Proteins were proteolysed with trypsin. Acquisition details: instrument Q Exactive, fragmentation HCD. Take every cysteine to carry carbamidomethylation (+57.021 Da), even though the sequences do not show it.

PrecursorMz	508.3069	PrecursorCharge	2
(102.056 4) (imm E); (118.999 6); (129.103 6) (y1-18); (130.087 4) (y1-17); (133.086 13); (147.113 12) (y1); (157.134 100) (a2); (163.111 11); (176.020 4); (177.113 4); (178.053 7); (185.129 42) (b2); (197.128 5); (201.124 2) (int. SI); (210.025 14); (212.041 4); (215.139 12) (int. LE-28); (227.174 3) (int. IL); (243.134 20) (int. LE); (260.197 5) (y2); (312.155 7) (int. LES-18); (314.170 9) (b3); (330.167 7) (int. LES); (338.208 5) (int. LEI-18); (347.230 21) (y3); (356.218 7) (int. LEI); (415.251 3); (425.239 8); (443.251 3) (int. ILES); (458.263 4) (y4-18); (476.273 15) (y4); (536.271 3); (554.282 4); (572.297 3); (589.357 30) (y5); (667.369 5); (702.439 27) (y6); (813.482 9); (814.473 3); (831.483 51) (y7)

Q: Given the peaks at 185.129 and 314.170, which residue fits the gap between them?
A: That is a gap of 129.041, so it matches glutamate (E) (residue mass 129.043).

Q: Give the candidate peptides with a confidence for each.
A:
- ALEILESIK 0.99

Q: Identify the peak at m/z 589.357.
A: The peak at m/z 589.357 belongs to y5, i.e. the last 5 residues (LESIK), charge 1+.

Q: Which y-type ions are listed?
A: y1, y2, y3, y4, y5, y6 and y7.